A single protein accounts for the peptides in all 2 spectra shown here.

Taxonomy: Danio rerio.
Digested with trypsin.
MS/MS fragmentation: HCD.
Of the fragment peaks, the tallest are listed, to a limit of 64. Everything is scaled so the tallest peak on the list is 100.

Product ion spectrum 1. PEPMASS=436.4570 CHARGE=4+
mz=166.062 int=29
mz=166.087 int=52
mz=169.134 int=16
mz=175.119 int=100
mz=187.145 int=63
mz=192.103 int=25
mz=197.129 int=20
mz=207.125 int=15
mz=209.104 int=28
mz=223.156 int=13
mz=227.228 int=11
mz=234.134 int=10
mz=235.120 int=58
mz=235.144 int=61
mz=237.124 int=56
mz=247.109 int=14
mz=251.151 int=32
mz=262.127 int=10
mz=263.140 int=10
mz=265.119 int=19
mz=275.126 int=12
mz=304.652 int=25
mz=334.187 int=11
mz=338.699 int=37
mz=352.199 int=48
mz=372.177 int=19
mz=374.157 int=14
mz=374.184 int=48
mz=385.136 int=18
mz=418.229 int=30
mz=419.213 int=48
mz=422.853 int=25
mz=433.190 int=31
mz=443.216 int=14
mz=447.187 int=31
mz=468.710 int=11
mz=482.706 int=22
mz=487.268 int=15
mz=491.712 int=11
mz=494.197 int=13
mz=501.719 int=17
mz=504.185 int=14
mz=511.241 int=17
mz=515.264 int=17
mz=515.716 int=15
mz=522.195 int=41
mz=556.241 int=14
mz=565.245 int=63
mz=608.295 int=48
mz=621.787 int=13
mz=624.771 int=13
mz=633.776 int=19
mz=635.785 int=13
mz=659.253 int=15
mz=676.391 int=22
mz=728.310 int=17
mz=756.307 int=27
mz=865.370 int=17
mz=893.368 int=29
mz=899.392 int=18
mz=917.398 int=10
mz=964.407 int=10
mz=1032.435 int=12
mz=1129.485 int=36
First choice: VYTIHPDGDHPHHAF
Confidence in the match: confident
Identified fragments:
y1	166.087
a2	235.144
y2	237.124
b2	263.140
y5^2	304.652
internal TIH-18	334.187
internal TIH	352.199
internal HPH	372.177
y3	374.184
internal PDGD	385.136
y11^3	422.853
internal PHHA	443.216
y4	511.241
internal YTIH	515.264
internal PDGDH	522.195
y10-18^2	556.241
y10^2	565.245
y5	608.295
y11-18^2	624.771
y11^2	633.776
y8-18	899.392
y8	917.398
y9	1032.435
y10	1129.485

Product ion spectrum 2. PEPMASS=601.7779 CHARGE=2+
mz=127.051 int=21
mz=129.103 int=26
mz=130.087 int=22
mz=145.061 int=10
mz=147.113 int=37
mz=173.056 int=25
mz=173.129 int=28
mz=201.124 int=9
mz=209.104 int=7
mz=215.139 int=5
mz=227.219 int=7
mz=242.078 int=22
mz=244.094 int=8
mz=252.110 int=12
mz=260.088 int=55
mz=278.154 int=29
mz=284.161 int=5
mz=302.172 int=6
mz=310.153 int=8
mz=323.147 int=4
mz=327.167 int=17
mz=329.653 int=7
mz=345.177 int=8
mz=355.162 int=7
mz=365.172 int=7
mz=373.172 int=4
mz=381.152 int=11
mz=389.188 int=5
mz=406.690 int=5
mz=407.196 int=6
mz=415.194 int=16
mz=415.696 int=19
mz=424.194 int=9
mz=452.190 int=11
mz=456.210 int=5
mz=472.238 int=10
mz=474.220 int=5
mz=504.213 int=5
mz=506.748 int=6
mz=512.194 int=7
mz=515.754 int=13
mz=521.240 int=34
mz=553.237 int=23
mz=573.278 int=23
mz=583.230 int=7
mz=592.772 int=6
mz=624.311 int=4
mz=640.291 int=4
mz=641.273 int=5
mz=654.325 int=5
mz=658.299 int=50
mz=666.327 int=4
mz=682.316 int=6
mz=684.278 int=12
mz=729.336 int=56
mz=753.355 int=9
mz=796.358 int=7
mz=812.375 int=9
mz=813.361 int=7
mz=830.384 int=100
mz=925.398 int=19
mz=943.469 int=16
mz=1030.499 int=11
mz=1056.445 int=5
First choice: GDSLTAHNEMK
Confidence in the match: confident
Identified fragments:
y1-18	129.103
y1-17	130.087
a2	145.061
y1	147.113
b2	173.056
internal SL-28	173.129
internal SL	201.124
internal AH	209.104
internal LT	215.139
b3-18	242.078
internal NE	244.094
internal HN	252.110
b3	260.088
y2	278.154
internal SLT-18	284.161
internal SLT	302.172
internal TAH	310.153
internal AHN	323.147
y5^2	329.653
a4	345.177
b4-18	355.162
y6^2	365.172
b4	373.172
internal HNE	381.152
y3-18	389.188
y7-18^2	406.690
y3	407.196
y7^2	415.696
internal TAHN	424.194
internal AHNE	452.190
b5-18	456.210
y8^2	472.238
b5	474.220
y4-17	504.213
y9-18^2	506.748
internal HNEM	512.194
y9^2	515.754
y4	521.240
prec-18^2	592.772
y5-18	640.291
y5-17	641.273
a7	654.325
y5	658.299
b7	682.316
y6	729.336
b8	796.358
y7-18	812.375
y7-17	813.361
y7	830.384
b9	925.398
y8	943.469
y9	1030.499
b10	1056.445

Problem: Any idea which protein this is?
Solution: Microfibril-associated glycoprotein 4-like (mfap4.14, A0A2R8RUH9).

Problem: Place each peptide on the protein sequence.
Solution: VYTIHPDGDHPHHAF (41-55), GDSLTAHNEMK (160-170).

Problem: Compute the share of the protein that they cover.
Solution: 26 of 245 residues covered (11%).